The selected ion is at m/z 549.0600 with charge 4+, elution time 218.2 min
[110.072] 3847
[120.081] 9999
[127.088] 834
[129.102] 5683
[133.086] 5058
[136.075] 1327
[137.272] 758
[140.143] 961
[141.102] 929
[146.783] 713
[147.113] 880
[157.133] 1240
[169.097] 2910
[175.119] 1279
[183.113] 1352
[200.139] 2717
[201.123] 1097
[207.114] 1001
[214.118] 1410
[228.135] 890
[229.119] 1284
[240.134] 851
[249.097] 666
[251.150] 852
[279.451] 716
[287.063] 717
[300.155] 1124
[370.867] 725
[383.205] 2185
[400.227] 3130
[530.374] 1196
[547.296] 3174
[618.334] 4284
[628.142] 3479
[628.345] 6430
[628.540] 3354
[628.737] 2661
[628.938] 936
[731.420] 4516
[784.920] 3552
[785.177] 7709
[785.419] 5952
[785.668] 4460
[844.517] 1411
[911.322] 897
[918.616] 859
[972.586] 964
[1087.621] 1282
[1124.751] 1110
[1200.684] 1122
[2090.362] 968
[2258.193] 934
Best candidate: VNLDALTQHLDKILAFPQR picked at isotope +1
ID confidence: probable, 90%
Next best: none close
Elemental formula: C99H162N28O28
Theoretical neutral mass: 2191.2113 Da
Protein match: sn-1-specific diacylglycerol lipase ABHD11 (ABHD11, Q8NFV4)
Position in protein: 225-243
Observed mass: 2192.211 Da (M+1 peak)
Residues the ladder does not order: V1-N2, L3-L10, P17-Q18
Fragment ions:
H immonium 110.072
F immonium 120.081
y_1 175.119
b_2 214.118
int LDA 300.155
y_3-17 383.205
y_3 400.227
y_4 547.296
y_5 618.334
y_6 731.420
y_7 844.517
y_8 972.586
y_9 1087.621

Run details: Organism: Homo sapiens. Recorded for this sample: material: peripheral blood mononuclear cells; treatment: untreated control; extract: cytoplasmic proteins; method: LC-MS/MS, Q Exactive. Proteins were proteolysed with trypsin. Fragmentation | HCD.